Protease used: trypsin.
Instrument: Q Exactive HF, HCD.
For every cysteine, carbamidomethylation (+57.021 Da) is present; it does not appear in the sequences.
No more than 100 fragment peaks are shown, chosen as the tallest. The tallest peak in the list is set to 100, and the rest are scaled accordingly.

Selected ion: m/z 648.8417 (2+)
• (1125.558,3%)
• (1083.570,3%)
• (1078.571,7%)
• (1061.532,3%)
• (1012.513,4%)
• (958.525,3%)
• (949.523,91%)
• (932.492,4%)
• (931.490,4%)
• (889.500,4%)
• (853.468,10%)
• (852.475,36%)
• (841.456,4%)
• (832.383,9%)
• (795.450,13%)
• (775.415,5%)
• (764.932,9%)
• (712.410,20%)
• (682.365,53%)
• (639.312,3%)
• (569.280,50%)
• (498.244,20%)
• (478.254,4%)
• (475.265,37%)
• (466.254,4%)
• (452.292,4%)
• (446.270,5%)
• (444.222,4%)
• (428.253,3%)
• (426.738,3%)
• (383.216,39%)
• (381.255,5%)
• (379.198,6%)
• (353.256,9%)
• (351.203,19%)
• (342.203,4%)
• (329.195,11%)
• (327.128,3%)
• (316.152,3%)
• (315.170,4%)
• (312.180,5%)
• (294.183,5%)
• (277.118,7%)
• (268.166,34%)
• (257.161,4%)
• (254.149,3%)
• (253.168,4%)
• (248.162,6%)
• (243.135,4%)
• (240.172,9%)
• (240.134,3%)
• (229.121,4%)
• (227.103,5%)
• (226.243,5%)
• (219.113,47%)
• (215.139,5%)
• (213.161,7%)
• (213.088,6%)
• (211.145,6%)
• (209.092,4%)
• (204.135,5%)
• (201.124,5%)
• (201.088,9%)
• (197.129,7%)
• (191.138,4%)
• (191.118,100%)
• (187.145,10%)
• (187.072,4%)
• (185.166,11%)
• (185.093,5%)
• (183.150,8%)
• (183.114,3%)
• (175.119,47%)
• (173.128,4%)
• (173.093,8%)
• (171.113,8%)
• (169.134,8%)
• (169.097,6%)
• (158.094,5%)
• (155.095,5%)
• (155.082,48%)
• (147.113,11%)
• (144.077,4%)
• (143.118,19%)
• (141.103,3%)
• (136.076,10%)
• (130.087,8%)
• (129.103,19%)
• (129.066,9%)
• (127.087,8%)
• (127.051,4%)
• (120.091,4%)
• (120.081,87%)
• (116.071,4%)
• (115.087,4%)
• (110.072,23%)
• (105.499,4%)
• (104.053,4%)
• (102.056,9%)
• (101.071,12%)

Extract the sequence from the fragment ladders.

Precursor m/z 648.8417, charge 2+, neutral mass 1295.669 Da.

y series, C-terminal residue first, counted from water plus a proton (19.018):
y1 175.119: +156.101 = R
y2 312.180: +137.061 = H
y3 383.216: +71.036 = A
y4 498.244: +115.028 = D
y5 569.280: +71.036 = A
y6 682.365: +113.085 = L/I
y7 795.450: +113.085 = L/I
y8 852.475: +57.025 = G
y9 949.523: +97.048 = P
y10 1078.571: +129.048 = E
Remaining mass between the last y ion and MH+: 218.11 = a gap, perhaps A + F

These steps get as far as [218.11]EPGLLADAHR, leaving the gaps open. Leu and Ile weigh the same, so both are written L.

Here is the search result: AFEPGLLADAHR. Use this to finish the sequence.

218.11 = AF (calculated 218.106)
Its calculated mass is 1295.662 Da, and the precursor gives 1295.669.

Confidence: very strong
Annotation:
  175.12 y1
  312.18 y2
  383.22 y3
  498.24 y4
  569.28 y5
  682.37 y6
  795.45 y7
  852.48 y8
  426.74 y8(2+)
  949.52 y9
  475.27 y9(2+)
  1078.57 y10
  219.11 b2
  158.09 y1-NH3
  932.49 y9-NH3
  1061.53 y10-NH3
  191.12 a2
  127.09 internal PG-CO
  143.12 internal GL-CO
  155.08 internal PG
  171.11 internal GL
  187.07 internal AD
  209.09 internal EP-H2O
  227.10 internal EP
  268.17 internal PGL
  277.12 internal FE
  102.06 imm E
  110.07 imm H
  120.08 imm F